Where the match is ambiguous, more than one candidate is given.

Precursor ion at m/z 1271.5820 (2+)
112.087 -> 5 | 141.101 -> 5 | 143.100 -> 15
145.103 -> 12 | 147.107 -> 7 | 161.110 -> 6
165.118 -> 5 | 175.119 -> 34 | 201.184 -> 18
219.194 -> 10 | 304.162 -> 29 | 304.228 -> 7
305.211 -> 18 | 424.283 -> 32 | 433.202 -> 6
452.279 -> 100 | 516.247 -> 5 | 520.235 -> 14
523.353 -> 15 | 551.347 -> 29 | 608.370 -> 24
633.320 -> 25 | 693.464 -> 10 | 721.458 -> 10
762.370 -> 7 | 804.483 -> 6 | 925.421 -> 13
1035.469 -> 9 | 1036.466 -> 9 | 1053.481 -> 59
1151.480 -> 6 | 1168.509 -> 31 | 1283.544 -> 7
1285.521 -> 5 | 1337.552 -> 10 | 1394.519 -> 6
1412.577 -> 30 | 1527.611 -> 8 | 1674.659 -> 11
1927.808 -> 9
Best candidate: (+304.21)-FVGLM(+15.99)FDEDN(+0.98)QYELSEER
Reliability: 95%
Competing matches: nothing close
Chemical formula: C104[13C]7H164N25[15N]O40S
Explained intensity: 81%
Bonds covered: 17 of 17
From protein: Flavodoxin-like domain-containing protein (PTTT1_LOCUS35102, A0A8J9X989)
Protein's organism: Phaeodactylum tricornutum
Measured neutral mass: 2541.149 Da
Order taken from the database: none
Fragment assignments: imm(R-NH3) at 112.087; y1 at 175.119; y2 at 304.162; tag ion at 305.211; a1 at 424.283; y3 at 433.202; b1 at 452.279; y4 at 520.235; a2 at 523.353; b2 at 551.347; b3 at 608.370; y5 at 633.320; b4 at 721.458; y6 at 762.370; y7 at 925.421; y8-H2O at 1035.469; y8-NH3 at 1036.466; y8 at 1053.481; y9-NH3 at 1151.480; y9 at 1168.509; y10 at 1283.544; y11 at 1412.577; y12 at 1527.611; y13 at 1674.659; y16-CH4SO at 1927.808

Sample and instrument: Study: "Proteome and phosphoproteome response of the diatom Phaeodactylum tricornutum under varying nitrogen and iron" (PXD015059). The sample material stems from Phaeodactylum tricornutum. The sample: material: cells. Proteolytic enzyme: trypsin. MS/MS acquired on LTQ Orbitrap Velos.